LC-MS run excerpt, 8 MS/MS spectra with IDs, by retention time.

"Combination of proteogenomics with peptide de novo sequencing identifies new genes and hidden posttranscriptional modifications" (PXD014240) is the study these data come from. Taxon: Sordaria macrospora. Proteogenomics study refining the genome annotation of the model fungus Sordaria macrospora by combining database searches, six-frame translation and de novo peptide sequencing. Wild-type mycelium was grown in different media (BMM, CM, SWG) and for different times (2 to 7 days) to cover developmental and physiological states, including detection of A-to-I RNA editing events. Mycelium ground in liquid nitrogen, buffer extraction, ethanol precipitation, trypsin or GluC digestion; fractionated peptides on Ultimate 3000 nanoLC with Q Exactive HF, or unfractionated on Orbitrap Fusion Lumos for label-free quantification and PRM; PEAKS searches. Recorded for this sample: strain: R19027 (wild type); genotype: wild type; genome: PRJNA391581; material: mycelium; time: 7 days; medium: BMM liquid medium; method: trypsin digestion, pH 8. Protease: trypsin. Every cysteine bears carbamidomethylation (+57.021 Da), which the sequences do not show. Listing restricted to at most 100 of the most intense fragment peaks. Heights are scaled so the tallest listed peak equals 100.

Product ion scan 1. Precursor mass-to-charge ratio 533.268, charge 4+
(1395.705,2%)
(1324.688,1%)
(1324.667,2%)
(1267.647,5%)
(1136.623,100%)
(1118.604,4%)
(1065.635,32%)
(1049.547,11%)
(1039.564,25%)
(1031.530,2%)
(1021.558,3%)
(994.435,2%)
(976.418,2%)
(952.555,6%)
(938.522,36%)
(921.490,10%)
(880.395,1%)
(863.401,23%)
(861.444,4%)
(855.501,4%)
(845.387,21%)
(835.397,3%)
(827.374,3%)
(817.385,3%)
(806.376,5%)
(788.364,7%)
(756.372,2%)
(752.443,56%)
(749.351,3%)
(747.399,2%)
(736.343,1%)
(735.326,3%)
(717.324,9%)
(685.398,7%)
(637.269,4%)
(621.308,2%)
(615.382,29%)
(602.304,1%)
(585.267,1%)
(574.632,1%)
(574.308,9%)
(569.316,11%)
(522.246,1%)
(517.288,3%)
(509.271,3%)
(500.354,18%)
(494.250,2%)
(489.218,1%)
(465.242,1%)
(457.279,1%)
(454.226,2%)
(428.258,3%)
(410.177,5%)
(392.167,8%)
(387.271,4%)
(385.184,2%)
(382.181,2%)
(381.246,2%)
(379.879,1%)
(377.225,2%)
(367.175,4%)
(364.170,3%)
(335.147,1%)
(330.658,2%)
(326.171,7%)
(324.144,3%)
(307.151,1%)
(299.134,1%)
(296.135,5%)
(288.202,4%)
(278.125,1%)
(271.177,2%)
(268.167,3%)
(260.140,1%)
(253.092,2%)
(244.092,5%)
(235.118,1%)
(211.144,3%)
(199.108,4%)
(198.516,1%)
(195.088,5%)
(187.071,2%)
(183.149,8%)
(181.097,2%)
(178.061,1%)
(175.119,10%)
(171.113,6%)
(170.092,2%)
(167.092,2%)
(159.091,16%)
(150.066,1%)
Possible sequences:
1) GGTGHPLDAGMPTWHDLVLR - 0.99
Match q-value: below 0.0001; Observed mass: 2129.043 Da
What each peak is: 159.091 = imm. W, 167.092 = int GH-28, 171.113 = int PT-28, 175.119 = y1, 181.097 = int PT-18, 183.149 = int PL-28, 187.071 = int DA, 195.088 = int GH, 199.108 = int PT, 211.144 = int PL, 235.118 = int HP, 244.092 = int DAG, 253.092 = int HD, 271.177 = y2-17, 278.125 = int TGH-18, 288.202 = y2, 296.135 = int TGH, 324.144 = int WH, 326.171 = int PLD, 367.175 = int PTW-18, 382.181 = a5, 385.184 = int PTW, 387.271 = y3, 392.167 = b5-18, 410.177 = b5, 454.226 = int PLDAG, 465.242 = int HDLV, 489.218 = b6-18, 500.354 = y4, 522.246 = int PTWH, 574.308 = y15^3, 585.267 = int PLDAGM, 602.304 = b7-18, 615.382 = y5, 637.269 = int PTWHD, 717.324 = b8-18, 749.351 = b15-18^2, 752.443 = y6, 788.364 = b9-18, 806.376 = b9, 845.387 = b10-18, 863.401 = b10, 921.490 = y7-17, 938.522 = y7, 976.418 = b11-18, 994.435 = b11, 1021.558 = y8-18, 1039.564 = y8, 1118.604 = y9-18, 1136.623 = y9, 1267.647 = y10, 1324.688 = y11, 1395.705 = y12

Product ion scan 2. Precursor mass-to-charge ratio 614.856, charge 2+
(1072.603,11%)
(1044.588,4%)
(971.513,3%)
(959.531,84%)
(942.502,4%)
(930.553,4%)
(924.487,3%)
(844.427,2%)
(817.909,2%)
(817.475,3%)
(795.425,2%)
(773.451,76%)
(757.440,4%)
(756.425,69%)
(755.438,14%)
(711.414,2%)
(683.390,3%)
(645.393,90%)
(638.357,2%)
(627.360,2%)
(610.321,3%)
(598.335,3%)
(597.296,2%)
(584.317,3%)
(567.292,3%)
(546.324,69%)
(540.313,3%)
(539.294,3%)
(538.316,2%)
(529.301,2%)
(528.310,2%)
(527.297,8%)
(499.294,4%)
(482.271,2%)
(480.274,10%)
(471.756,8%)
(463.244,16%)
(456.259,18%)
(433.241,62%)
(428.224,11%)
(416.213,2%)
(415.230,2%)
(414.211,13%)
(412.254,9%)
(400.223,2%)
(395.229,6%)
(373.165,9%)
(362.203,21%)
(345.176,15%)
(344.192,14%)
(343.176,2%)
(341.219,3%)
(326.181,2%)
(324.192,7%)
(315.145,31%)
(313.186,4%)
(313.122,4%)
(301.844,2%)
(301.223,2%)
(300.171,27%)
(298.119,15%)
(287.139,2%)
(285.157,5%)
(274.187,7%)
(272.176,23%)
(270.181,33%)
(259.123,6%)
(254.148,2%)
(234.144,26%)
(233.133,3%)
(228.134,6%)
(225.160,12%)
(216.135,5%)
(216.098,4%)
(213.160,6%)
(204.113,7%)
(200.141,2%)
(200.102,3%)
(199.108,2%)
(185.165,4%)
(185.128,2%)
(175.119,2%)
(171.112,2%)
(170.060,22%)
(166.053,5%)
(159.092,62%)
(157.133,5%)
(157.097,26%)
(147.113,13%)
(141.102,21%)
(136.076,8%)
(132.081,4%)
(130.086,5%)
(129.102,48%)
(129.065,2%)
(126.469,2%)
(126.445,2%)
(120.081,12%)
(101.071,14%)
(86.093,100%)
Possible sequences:
1) GVIWQVLAQSK - 0.99
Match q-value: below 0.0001; Observed mass: 1227.697 Da
What each peak is: 101.071 = imm. Q, 129.102 = a2, 130.086 = y1-17, 147.113 = y1, 157.097 = b2, 157.133 = int LA-28, 159.092 = imm. W, 185.128 = int LA, 185.165 = int VI-28, 200.102 = int AQ, 200.141 = int QV-28, 213.160 = int VI, 216.098 = int QS, 216.135 = y2-18, 228.134 = int QV, 234.144 = y2, 270.181 = b3, 272.176 = int IW-28, 300.171 = int IW, 313.186 = int LAQ, 315.145 = int WQ, 341.219 = int QVL, 344.192 = y3-18, 345.176 = y3-17, 362.203 = y3, 412.254 = int QVLA, 414.211 = int WQV, 415.230 = y4-18, 416.213 = y4-17, 433.241 = y4, 456.259 = b4, 471.756 = y8-17^2, 480.274 = y8^2, 527.297 = int VIWQ, 528.310 = y5-18, 529.301 = y5-17, 546.324 = y5, 567.292 = b5-17, 584.317 = b5, 645.393 = y6, 683.390 = b6, 755.438 = y7-18, 756.425 = y7-17, 773.451 = y7, 942.502 = y8-17, 959.531 = y8

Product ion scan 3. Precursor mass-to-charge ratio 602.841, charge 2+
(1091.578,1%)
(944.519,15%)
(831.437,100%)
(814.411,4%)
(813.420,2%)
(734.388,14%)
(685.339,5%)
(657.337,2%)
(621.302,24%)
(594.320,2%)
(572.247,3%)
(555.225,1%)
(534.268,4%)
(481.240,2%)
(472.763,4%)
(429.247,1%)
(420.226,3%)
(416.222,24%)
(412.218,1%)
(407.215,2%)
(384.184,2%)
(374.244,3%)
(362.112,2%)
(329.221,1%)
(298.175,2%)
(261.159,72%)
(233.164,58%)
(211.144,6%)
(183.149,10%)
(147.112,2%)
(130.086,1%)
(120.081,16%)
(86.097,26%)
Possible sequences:
1) LFLPLSNCIK - 0.99
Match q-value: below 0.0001; Observed mass: 1203.667 Da
What each peak is: 86.097 = imm. L/I, 120.081 = imm. F, 130.086 = y1-17, 147.112 = y1, 183.149 = int LP-28, 211.144 = int LP, 233.164 = a2, 261.159 = b2, 298.175 = int PLS, 362.112 = int SNC, 374.244 = b3, 407.215 = y7-18^2, 412.218 = int PLSN, 416.222 = y7^2, 420.226 = y3, 472.763 = y8^2, 534.268 = y4, 572.247 = int PLSNC, 594.320 = p-17^2, 621.302 = y5, 734.388 = y6, 813.420 = y7-18, 814.411 = y7-17, 831.437 = y7, 944.519 = y8, 1091.578 = y9

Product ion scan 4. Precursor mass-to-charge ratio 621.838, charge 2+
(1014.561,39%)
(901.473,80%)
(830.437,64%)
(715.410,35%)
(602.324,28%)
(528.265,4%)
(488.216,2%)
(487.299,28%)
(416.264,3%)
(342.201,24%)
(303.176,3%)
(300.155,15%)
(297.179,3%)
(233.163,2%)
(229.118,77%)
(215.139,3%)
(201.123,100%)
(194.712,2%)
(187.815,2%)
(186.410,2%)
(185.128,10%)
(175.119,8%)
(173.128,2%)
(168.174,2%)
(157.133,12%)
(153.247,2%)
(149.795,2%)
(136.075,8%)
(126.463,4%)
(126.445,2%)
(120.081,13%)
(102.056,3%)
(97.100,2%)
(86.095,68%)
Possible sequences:
1) DILADLDALQR - 0.99
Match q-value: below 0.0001; Observed mass: 1241.661 Da
What each peak is: 86.095 = imm. L/I, 157.133 = int LA-28, 175.119 = y1, 185.128 = int LA, 201.123 = a2, 229.118 = b2, 300.155 = int LAD, 303.176 = y2, 342.201 = b3, 416.264 = y3, 487.299 = y4, 528.265 = b5, 602.324 = y5, 715.410 = y6, 830.437 = y7, 901.473 = y8, 1014.561 = y9

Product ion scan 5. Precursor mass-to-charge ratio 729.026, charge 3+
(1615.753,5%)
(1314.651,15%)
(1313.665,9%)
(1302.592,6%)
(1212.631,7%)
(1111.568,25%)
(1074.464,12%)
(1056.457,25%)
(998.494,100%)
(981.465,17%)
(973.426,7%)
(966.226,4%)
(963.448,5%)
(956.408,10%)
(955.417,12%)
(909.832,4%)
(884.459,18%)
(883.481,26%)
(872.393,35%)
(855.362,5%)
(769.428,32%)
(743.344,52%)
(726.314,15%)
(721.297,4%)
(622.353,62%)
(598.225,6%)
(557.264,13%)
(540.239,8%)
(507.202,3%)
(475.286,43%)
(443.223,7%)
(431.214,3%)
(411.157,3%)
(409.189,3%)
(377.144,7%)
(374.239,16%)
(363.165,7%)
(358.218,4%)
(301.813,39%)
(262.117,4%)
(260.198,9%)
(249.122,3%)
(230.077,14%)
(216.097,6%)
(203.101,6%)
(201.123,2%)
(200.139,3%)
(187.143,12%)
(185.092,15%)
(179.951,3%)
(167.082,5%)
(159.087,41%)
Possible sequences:
1) KQADNWETTLDNFFTNIK - 0.99
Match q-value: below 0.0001; Observed mass: 2184.056 Da
What each peak is: 185.092 = int TT-18, 203.101 = int TT, 216.097 = int TN, 230.077 = int DN, 249.122 = int FT, 260.198 = y2, 262.117 = int NF, 363.165 = b6-18^2, 374.239 = y3, 377.144 = int DNF, 409.189 = int NFF, 431.214 = int TTLD, 443.223 = b4, 475.286 = y4, 540.239 = b5-17, 557.264 = b5, 622.353 = y5, 726.314 = b6-17, 743.344 = b6, 769.428 = y6, 855.362 = b7-17, 872.393 = b7, 883.481 = y7, 955.417 = b8-18, 956.408 = b8-17, 963.448 = b16^2, 973.426 = b8, 981.465 = y8-17, 998.494 = y8, 1056.457 = b9-18, 1111.568 = y9, 1212.631 = y10, 1302.592 = b11, 1313.665 = y11

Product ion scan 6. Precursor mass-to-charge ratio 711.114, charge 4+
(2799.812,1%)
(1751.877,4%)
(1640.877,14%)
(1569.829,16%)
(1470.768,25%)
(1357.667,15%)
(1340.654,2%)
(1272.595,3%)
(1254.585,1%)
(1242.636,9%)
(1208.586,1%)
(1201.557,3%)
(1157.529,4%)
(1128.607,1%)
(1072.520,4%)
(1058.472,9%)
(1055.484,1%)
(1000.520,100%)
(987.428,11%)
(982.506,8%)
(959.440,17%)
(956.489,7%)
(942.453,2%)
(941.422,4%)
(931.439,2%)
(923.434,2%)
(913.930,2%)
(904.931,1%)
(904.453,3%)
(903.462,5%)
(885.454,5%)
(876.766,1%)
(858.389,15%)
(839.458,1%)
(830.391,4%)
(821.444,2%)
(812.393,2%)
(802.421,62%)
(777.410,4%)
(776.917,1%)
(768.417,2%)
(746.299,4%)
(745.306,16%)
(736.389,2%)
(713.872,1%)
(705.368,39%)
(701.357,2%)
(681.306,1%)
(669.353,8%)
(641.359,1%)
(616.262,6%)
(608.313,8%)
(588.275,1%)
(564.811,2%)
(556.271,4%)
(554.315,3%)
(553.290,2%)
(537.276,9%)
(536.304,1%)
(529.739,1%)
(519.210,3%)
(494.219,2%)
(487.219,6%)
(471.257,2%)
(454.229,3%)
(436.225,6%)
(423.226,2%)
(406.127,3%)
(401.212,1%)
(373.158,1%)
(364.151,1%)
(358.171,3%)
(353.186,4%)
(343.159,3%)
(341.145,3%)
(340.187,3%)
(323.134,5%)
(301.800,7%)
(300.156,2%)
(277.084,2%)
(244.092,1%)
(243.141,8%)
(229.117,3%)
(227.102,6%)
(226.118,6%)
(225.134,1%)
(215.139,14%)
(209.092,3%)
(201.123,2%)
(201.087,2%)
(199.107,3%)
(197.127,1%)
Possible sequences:
1) LTPEIM(ox)EEIEAVLDNKPTPPATFNR - 0.99
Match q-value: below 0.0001; Observed mass: 2840.427 Da
What each peak is: 197.127 = b2-18, 199.107 = int TP, 201.087 = int EA, 201.123 = int LD-28, 209.092 = int PE-18, 215.139 = b2, 227.102 = int PE, 229.117 = int LD, 277.084 = int M(ox)E, 300.156 = int EAV, 340.187 = int PEI, 343.159 = int LDN, 353.186 = y6^2, 358.171 = int DNK, 406.127 = int M(ox)EE, 423.226 = b4-18, 436.225 = y3, 471.257 = int LDNK, 487.219 = int PEIM(ox), 519.210 = int EIM(ox)E, 536.304 = b5-18, 537.276 = y4, 554.315 = b5, 564.811 = y10^2, 608.313 = y5, 616.262 = int PEIM(ox)E, 701.357 = b6, 705.368 = y6, 745.306 = int PEIM(ox)EE, 776.917 = y14-17^2, 802.421 = y7, 812.393 = b7-18, 830.391 = b7, 885.454 = y16^2, 903.462 = y8, 931.439 = a8, 941.422 = b8-18, 959.440 = b8, 982.506 = y9-18, 1000.520 = y9, 1072.520 = b9, 1128.607 = y10, 1201.557 = b10, 1242.636 = y11, 1254.585 = b11-18, 1272.595 = b11, 1340.654 = y12-17, 1357.667 = y12, 1470.768 = y13, 1569.829 = y14, 1640.877 = y15, 1751.877 = y16-18

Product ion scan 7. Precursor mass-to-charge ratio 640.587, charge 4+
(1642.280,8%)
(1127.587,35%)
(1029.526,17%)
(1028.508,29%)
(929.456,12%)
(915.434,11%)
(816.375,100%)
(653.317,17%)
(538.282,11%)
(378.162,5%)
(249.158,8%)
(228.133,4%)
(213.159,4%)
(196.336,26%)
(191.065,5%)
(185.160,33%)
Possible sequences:
1) IVGLDKAESDVILNYLYDVYEK - 0.90
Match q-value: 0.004; Observed mass: 2558.319 Da
What each peak is: 213.159 = b2, 228.133 = int LN, 378.162 = int YDV, 538.282 = y4, 653.317 = y5, 816.375 = y6, 929.456 = y7, 1028.508 = b10, 1127.587 = b11

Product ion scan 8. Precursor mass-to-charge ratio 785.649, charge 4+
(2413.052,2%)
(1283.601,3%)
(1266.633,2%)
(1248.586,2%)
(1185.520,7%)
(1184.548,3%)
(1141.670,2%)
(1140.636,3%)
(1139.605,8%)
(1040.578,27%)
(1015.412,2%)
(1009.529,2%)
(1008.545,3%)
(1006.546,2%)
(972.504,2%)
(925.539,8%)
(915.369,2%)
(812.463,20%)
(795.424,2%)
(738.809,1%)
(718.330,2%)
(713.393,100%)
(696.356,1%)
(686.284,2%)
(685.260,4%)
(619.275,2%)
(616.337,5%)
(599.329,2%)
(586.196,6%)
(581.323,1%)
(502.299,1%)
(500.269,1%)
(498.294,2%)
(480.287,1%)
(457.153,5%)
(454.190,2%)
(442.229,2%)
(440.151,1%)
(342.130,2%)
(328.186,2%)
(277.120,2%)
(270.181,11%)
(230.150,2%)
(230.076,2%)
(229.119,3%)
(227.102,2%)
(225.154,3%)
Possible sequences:
1) GLVVETPEDDEVVFEDNLVDIVPNEVVR - 0.90
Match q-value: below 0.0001; Observed mass: 3138.567 Da
What each peak is: 227.102 = int PE, 229.119 = int VE, 230.076 = int DN, 270.181 = b3, 277.120 = int FE, 328.186 = int VVE, 342.130 = int PED, 442.229 = int DNLV, 480.287 = b5-18, 498.294 = b5, 502.299 = y4, 581.323 = b6-18, 586.196 = int PEDDE, 616.337 = y5, 696.356 = y6-17, 713.393 = y6, 795.424 = y7-17, 812.463 = y7, 925.539 = y8, 1040.578 = y9, 1184.548 = b11, 1283.601 = b12